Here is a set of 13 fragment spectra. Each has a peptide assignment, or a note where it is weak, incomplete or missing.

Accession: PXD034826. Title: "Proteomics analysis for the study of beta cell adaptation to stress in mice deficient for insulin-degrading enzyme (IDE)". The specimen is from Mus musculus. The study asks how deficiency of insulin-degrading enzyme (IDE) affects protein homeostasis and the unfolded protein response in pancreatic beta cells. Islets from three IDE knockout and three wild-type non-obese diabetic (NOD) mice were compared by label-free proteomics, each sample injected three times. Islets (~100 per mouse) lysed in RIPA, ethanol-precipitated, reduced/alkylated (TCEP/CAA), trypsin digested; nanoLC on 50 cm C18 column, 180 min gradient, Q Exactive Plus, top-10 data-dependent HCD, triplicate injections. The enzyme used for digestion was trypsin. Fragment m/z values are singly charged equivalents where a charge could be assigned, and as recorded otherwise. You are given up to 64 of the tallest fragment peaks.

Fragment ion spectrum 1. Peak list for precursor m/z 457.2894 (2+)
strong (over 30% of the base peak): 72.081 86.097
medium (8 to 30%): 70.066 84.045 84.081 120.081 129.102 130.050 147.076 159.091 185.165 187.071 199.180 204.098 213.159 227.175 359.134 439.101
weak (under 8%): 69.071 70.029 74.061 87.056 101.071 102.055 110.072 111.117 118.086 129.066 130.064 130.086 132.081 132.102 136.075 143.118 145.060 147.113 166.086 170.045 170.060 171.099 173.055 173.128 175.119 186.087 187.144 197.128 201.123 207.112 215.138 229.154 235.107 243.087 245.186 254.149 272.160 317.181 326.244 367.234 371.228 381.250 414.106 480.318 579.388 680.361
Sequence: LLATVVIGQ
Confidence: highly likely
PTMs: none
Calculated monoisotopic mass: 912.5644 Da
Fragment ions: 72.081 -> imm V | 74.061 -> imm T | 84.045 -> imm Q-NH3 | 86.097 -> imm L/I | 101.071 -> imm Q | 129.066 -> y1-H2O | 130.050 -> y1-NH3 | 147.076 -> y1 | 173.128 -> int(TV-CO) | 185.165 -> int(VI-CO) | 186.087 -> y2-H2O | 187.071 -> y2-NH3 | 199.180 -> a2 | 201.123 -> int(TV) | 204.098 -> y2 | 213.159 -> int(VI) | 227.175 -> b2 | 254.149 -> int(ATV-H2O) | 272.160 -> int(ATV) | 317.181 -> y3 | 371.228 -> int(ATVV) | 381.250 -> b4-H2O | 480.318 -> b5-H2O | 579.388 -> b6-H2O

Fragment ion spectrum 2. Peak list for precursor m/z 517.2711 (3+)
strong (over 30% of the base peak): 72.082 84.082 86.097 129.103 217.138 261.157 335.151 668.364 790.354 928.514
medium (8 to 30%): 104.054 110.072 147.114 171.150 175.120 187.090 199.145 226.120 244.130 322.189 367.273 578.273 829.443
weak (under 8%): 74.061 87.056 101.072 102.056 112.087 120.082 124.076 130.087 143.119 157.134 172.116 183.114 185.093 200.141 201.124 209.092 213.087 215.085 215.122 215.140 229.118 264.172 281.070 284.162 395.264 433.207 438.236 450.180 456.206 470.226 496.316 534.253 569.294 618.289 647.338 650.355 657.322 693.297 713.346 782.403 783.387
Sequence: no confident match

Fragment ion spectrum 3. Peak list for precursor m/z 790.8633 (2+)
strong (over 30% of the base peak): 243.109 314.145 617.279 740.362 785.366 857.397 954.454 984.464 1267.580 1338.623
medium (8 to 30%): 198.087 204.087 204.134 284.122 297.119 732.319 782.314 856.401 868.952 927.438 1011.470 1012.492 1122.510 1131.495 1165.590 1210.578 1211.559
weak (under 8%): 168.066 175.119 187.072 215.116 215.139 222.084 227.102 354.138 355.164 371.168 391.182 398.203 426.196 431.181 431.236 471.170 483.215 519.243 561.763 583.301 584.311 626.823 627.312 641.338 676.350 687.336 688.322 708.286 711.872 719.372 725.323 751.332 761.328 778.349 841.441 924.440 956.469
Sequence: (cam)-GQAGPEGAAPAPEEDK
Confidence: about even
Fragment ions: 187.072 -> int(EG) | 215.116 -> a2 | 227.102 -> int(PE) | 243.109 -> b2 | 284.122 -> int(GPE) | 297.119 -> b3-NH3 | 314.145 -> b3 | 354.138 -> b4-NH3 | 355.164 -> int(AGPE) | 371.168 -> b4 | 391.182 -> y3 | 426.196 -> int(PEGAA) | 471.170 -> int(PEED) | 617.279 -> y5 | 688.322 -> y6 | 708.286 -> b8-NH3 | 725.323 -> b8 | 778.349 -> b9-H2O | 785.366 -> y7 | 856.401 -> y8 | 927.438 -> y9 | 984.464 -> y10 | 1267.580 -> y13 | 1338.623 -> y14

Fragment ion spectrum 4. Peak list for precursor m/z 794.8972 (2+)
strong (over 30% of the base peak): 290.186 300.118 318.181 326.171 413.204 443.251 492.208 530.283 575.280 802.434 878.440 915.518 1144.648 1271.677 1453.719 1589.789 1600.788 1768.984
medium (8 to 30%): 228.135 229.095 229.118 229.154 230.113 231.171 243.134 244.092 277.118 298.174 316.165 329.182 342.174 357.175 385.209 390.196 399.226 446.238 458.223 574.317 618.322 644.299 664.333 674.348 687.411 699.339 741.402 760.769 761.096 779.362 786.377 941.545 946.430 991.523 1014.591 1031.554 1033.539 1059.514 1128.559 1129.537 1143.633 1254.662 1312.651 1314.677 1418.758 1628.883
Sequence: TLNEWSSQISPDLV
Confidence: almost certain
PTMs: none
Calculated monoisotopic mass: 1587.7781 Da
Protein match: Glutamate--cysteine ligase regulatory subunit (Gclm, O09172)
Organism: Mus musculus
Fragment ions: 231.171 -> y2 | 329.182 -> b3 | 443.251 -> y4 | 458.223 -> b4 | 530.283 -> y5 | 644.299 -> b5 | 786.377 -> p-NH3 2+ | 946.430 -> b8 | 1059.514 -> b9

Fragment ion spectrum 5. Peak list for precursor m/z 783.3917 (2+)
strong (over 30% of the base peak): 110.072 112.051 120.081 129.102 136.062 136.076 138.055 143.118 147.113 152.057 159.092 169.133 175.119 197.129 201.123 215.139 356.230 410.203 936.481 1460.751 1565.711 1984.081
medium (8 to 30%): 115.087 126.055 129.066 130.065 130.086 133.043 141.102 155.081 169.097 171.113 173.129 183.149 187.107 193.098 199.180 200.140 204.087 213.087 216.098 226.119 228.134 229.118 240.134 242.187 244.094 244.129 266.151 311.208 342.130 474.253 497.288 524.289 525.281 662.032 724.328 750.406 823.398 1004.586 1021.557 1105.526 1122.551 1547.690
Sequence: (cam)-AAMIWIVGEYAER
Confidence: about even
Next best: AAM(cam)IWIVGEYAER [less likely]
Fragment ions for the first candidate: 129.066 -> b1 | 136.076 -> imm Y | 159.092 -> imm W | 175.119 -> y1 | 724.328 -> y6 | 823.398 -> y7 | 936.481 -> y8 | 1105.526 -> y9-NH3 | 1122.551 -> y9

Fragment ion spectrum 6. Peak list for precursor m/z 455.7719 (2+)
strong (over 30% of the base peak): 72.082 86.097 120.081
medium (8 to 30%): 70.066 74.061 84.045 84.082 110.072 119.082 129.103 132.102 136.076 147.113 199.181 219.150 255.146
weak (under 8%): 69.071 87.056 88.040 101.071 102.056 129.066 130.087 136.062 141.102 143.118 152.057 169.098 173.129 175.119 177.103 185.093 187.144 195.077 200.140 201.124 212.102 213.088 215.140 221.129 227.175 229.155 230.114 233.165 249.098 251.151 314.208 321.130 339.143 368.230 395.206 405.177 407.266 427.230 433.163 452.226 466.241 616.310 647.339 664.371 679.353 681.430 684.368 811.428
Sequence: unknown

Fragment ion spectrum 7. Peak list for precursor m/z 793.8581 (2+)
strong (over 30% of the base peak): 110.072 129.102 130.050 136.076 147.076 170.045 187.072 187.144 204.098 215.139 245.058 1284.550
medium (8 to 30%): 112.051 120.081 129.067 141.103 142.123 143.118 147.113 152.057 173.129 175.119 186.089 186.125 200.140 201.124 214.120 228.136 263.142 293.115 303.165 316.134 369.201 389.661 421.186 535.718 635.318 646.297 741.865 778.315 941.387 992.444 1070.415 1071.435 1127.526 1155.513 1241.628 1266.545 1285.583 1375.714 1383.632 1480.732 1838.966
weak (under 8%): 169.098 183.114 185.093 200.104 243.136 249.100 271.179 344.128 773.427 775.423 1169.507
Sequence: ITPAHDQNDYEVGQ
Confidence: almost certain
PTMs: none
Calculated monoisotopic mass: 1585.7009 Da
Protein match: Valine--tRNA ligase (Vars1, Q9Z1Q9)
Organism: Mus musculus
Fragment ions: 110.072 -> imm H | 129.067 -> y1-H2O | 130.050 -> y1-NH3 | 136.076 -> imm Y | 141.103 -> int(PA-CO) | 147.076 -> y1 | 169.098 -> int(PA) | 186.089 -> y2-H2O | 187.072 -> y2-NH3 | 187.144 -> a2 | 204.098 -> y2 | 215.139 -> b2 | 293.115 -> int(YE) | 303.165 -> y3 | 421.186 -> int(PAHD) | 635.318 -> b6 | 992.444 -> b9 | 1155.513 -> b10 | 1266.545 -> b11-H2O | 1284.550 -> b11

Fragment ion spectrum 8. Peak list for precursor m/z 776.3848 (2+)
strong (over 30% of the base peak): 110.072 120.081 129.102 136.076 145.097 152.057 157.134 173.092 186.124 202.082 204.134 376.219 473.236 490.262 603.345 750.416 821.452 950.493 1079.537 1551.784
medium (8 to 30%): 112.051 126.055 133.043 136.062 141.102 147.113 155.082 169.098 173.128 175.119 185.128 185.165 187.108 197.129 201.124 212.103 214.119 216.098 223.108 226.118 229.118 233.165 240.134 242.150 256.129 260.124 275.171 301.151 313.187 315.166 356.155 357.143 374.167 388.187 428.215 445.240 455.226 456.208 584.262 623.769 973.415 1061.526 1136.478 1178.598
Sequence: unidentified

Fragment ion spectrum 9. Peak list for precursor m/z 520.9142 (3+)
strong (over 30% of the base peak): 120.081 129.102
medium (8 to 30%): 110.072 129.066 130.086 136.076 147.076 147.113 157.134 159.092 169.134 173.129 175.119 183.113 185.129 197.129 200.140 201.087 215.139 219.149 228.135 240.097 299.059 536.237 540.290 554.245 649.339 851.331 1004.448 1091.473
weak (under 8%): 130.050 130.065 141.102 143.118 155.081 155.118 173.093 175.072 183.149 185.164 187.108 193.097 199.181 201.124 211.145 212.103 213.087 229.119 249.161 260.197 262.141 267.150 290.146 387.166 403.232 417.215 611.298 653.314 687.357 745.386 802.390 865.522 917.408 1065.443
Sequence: (cam)-VAELSSDDFHLDR
Confidence: more likely than not
Fragment ions: 110.072 -> imm H | 120.081 -> imm F | 129.102 -> a1 | 147.076 -> int(SS-CO) | 173.093 -> int(AE-CO) | 173.129 -> int(LS-CO) | 175.072 -> int(SS) | 175.119 -> y1 | 183.113 -> int(LS-H2O) | 200.140 -> a2 | 201.087 -> int(AE) | 201.124 -> int(LS) | 228.135 -> b2 | 229.119 -> int(LD) | 290.146 -> y2 | 403.232 -> y3 | 540.290 -> y4 | 687.357 -> y5 | 802.390 -> y6 | 917.408 -> y7 | 1004.448 -> y8 | 1091.473 -> y9

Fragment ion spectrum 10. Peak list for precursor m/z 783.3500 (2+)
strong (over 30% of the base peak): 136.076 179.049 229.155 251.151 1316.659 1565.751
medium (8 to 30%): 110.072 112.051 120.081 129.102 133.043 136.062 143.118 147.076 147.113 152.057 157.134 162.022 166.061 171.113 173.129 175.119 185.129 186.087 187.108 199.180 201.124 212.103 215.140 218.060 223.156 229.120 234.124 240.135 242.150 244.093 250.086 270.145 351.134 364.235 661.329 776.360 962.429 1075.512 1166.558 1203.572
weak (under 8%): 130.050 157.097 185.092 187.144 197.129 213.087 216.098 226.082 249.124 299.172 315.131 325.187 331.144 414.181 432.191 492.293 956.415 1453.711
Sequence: ALNEAC(cam)ESVIQTAC(cam)
Confidence: more likely than not
Fragment ions: 133.043 -> imm C(cam) | 157.134 -> a2 | 179.049 -> y1 | 185.129 -> b2 | 250.086 -> y2 | 299.172 -> b3 | 351.134 -> y3 | 956.415 -> b9-H2O

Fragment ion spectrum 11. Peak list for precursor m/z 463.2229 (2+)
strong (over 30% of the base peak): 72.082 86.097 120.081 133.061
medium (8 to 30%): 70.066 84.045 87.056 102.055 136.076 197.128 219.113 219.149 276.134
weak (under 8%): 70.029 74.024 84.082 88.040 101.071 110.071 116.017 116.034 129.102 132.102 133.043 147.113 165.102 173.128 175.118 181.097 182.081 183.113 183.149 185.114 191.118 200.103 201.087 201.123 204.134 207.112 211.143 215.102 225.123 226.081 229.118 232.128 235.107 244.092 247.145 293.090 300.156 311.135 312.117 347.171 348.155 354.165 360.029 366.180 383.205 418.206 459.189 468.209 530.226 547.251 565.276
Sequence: FAFQAEVN
Confidence: highly likely
PTMs: none
Calculated monoisotopic mass: 924.4341 Da
Protein match: Endoplasmin (Hsp90b1, P08113)
Organism: Mus musculus
Fragment ions: 72.082 -> imm V | 84.045 -> imm E-H2O | 87.056 -> imm N | 101.071 -> imm Q | 102.055 -> imm E | 116.034 -> y1-NH3 | 120.081 -> imm F | 133.061 -> y1 | 191.118 -> a2 | 200.103 -> int(QA) | 201.087 -> int(AE) | 201.123 -> int(EV-CO) | 215.102 -> y2-NH3 | 219.113 -> b2 | 229.118 -> int(EV) | 232.128 -> y2 | 276.134 -> int(FQ) | 300.156 -> int(AEV) | 347.171 -> int(AFQ) | 366.180 -> b3 | 418.206 -> int(AFQA) | 565.276 -> b5

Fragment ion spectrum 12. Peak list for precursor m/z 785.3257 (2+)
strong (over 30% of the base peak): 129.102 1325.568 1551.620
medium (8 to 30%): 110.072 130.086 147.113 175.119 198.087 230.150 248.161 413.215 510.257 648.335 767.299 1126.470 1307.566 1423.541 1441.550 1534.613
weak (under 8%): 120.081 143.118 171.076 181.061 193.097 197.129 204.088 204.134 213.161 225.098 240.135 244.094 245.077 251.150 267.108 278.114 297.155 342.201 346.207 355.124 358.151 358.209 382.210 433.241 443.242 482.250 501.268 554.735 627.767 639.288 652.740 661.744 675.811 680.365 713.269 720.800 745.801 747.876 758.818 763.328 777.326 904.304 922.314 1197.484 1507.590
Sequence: EDAGAPVEDSQGQTK with a potassium ion in place of a proton (+37.956 Da); the site is not settled
Confidence: highly likely
Protein match: Secretogranin-1 (Chgb, P16014)
Organism: Mus musculus
Fragment ions: 129.102 -> y1-H2O | 130.086 -> y1-NH3 | 147.113 -> y1 | 230.150 -> y2-H2O | 244.094 -> int(DAG) | 245.077 -> b2 | 248.161 -> y2 | 297.155 -> int(AGAP) | 355.124 -> b4-H2O | 358.209 -> y3-H2O | 433.241 -> y4 | 554.735 -> y10-H2O 2+ | 627.767 -> y12 2+ | 648.335 -> y6 | 720.800 -> y14 2+ | 904.304 -> b9-H2O | 922.314 -> b9 | 1126.470 -> y10 | 1307.566 -> y13-H2O | 1325.568 -> y13 | 1423.541 -> b14

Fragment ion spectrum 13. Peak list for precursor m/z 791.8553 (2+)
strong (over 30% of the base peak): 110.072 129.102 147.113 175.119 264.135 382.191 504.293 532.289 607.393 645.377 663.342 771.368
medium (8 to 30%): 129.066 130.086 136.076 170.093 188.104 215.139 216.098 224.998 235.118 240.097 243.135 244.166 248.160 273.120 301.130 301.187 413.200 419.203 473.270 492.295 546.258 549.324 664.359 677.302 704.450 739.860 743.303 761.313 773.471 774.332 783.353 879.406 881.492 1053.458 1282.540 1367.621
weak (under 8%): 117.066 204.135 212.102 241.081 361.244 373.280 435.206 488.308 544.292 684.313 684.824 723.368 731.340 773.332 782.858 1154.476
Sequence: SQGSGLSSGGAGEGQGPK + a sodium ion in place of a proton (+21.982 Da) (site open)
Confidence: about even
Fragment ions: 129.102 -> y1-H2O | 130.086 -> y1-NH3 | 147.113 -> y1 | 188.104 -> a2 | 216.098 -> b2 | 244.166 -> y2 | 273.120 -> b3 | 301.187 -> y3 | 684.313 -> y16 2+ | 782.858 -> p-H2O 2+ | 783.353 -> p-NH3 2+ | 1053.458 -> y12 | 1154.476 -> b14 | 1282.540 -> b15 | 1367.621 -> y16